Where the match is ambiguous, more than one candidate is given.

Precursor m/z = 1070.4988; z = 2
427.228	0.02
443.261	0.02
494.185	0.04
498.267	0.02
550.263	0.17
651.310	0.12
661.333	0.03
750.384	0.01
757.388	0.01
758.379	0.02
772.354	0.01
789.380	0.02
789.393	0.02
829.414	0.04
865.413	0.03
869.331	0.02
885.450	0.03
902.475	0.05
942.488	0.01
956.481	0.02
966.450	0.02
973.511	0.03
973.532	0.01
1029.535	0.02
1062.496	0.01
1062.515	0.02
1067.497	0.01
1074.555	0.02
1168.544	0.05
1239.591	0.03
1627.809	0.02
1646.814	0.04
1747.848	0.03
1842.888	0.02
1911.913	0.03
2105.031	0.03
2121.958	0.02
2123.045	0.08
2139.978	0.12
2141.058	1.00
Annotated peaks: 443.26 y(4), 758.38 y(7), 829.41 y(8), 942.49 y(9), 1029.54 y(10), 1646.81 y(15), 1747.85 y(16), 494.19 b(4), 869.33 b(7), 865.41 y(16)-H2O++, 2139.98 p
Hits: {"[Carbamidomethyl]-DGYTPDYEISLASNNPQAK": "long shot, 35%", "something else": "likely, 65%"}

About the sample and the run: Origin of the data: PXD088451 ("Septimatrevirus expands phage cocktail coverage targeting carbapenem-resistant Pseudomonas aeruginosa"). The peptides come from proteins digested with trypsin. Measured on timsTOF HT.